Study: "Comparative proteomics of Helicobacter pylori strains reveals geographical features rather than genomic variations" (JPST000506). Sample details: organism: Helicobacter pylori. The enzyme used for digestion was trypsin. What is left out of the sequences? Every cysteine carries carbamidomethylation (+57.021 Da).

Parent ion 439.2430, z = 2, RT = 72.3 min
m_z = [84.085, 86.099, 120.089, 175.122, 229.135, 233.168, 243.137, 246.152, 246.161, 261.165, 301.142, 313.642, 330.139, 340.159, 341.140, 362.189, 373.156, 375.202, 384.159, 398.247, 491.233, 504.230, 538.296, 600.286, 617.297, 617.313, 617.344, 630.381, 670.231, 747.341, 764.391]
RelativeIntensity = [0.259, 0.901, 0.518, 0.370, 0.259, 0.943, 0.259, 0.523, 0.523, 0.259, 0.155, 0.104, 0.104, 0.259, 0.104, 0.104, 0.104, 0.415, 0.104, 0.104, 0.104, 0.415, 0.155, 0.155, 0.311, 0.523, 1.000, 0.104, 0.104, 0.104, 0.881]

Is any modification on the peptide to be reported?
No, there is none to report.

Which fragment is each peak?
mz,ion
233.168,a2
86.099,immonium L/I
764.391,y6
246.152,y2
617.313,y5
375.202,y3
175.122,y1
243.137,int. IE
261.165,b2

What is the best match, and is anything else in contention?
  IFIEEAR, very likely, 95%

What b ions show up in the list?
b2.

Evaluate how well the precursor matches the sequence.
Computed m/z 439.2425, giving +1.1 ppm error.